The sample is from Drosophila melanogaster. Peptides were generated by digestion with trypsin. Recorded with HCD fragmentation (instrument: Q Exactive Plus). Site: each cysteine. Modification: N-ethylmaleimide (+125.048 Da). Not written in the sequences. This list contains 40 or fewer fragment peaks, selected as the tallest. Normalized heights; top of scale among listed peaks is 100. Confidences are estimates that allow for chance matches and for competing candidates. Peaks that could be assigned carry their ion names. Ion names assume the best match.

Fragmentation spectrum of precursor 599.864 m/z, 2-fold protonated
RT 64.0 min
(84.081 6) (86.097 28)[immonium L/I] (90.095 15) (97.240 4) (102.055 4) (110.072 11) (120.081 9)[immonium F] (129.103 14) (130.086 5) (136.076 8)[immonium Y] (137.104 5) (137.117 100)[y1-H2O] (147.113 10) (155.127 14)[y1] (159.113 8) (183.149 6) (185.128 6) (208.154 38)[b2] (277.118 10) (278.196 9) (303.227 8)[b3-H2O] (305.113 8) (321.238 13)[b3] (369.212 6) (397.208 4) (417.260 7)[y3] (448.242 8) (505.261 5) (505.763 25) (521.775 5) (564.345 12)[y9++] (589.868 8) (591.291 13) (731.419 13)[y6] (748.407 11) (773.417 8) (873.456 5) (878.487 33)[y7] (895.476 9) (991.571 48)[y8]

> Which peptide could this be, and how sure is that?
AK[Label:13C(6)15N(2)]LFTNVYVK[Label:13C(6)15N(2)]
Estimated probability: 0.99

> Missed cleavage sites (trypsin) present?
Missed sites: 0.